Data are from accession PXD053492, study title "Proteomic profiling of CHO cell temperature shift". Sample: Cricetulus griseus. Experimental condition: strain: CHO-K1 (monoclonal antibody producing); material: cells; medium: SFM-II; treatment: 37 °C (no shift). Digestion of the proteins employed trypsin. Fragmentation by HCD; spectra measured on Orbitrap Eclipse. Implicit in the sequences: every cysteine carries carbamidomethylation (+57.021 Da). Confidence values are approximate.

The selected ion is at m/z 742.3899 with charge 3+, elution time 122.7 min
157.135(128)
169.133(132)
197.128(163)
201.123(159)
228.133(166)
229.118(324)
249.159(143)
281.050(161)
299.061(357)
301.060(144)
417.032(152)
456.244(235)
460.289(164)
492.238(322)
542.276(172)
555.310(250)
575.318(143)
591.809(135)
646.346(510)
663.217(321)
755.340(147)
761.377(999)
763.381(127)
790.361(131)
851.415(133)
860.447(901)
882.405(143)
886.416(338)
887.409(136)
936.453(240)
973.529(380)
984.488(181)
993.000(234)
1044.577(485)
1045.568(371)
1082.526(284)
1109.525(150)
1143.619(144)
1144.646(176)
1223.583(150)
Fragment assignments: 169.133 PV-28 internal | 197.128 PV internal | 201.123 a2 | 228.133 VQ internal | 229.118 b2 | 456.244 b4 | 460.289 y4 | 555.310 b5 | 575.318 y5 | 646.346 y6 | 761.377 y7 | 860.447 y8 | 886.416 b8 | 973.529 y9 | 1044.577 y10 | 1082.526 b10 | 1143.619 y11
Peptide candidates:
#1 VEVQVSEDPVVALVDADATLR - 99%
Modified residues: none | Elemental formula: C96H161N25O35 | Calculated mass: 2224.1587 Da | Error: -4.9 ppm | Bonds covered: 12 of 20 | Species: Cricetulus griseus | Precursor neutral mass: 2224.148 Da | Specificity: one end was not made by the enzyme | Order taken from the database: V1-E2, V3-Q4, S6-D8, P9-V10, A18-R21